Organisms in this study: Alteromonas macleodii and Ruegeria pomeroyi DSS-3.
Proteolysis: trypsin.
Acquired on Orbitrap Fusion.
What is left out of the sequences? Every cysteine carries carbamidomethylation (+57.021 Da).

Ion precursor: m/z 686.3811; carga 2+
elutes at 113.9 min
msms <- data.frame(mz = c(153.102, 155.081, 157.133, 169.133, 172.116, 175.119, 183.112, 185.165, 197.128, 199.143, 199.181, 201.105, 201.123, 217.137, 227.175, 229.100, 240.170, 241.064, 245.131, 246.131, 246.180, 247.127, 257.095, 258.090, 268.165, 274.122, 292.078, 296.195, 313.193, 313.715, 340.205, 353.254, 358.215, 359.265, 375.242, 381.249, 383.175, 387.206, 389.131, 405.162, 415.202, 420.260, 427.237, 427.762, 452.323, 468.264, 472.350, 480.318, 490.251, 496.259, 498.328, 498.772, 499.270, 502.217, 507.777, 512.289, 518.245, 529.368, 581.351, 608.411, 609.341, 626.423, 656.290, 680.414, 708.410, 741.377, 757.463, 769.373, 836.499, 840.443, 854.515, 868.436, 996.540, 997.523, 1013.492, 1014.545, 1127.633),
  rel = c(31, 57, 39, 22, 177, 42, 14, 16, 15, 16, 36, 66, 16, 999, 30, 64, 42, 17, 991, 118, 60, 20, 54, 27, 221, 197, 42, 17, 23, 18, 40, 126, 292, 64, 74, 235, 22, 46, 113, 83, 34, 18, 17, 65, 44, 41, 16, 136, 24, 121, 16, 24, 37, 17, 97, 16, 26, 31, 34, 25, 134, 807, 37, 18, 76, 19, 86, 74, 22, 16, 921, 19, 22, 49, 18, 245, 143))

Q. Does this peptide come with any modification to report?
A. No.

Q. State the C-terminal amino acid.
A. K, lysine.

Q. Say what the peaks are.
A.
m/z 246.180: y(2)
m/z 359.265: y(3)
m/z 472.350: y(4)
m/z 529.368: y(5)
m/z 626.423: y(6)
m/z 313.715: y(6)^2
m/z 757.463: y(7)
m/z 854.515: y(8)
m/z 427.762: y(8)^2
m/z 1014.545: y(9)
m/z 507.777: y(9)^2
m/z 1127.633: y(10)
m/z 245.131: b(2)
m/z 358.215: b(3)
m/z 518.245: b(4)
m/z 1013.492: b(9)
m/z 997.523: y(9)-NH3
m/z 340.205: b(3)-H2O
m/z 217.137: a(2)
m/z 490.251: a(4)
m/z 155.081: internal PG
m/z 199.181: internal LL-CO
m/z 201.105: internal PM-CO
m/z 227.175: internal LL
m/z 229.100: internal PM
m/z 258.090: internal CP
m/z 268.165: internal PGL
m/z 274.122: internal LC
m/z 381.249: internal PGLI
m/z 383.175: internal PMPG
m/z 387.206: internal LLC
m/z 389.131: internal CPM
m/z 480.318: internal PGLIV
m/z 496.259: internal PMPGL
m/z 502.217: internal LCPM
m/z 609.341: internal PMPGLI

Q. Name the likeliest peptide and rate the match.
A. MLLCPMPGLIVK
Confidence: confident, 99%

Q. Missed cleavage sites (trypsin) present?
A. No missed sites.

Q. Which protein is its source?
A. Propionyl-CoA carboxylase alpha chain (pccA, Q5LUF3, Ruegeria pomeroyi), residues 614 to 625.

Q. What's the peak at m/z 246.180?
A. m/z 246.180 is labelled y(2), which refers to the last 2 residues (VK), charge 1+.

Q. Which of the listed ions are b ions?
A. b2, b3, b4 and b9.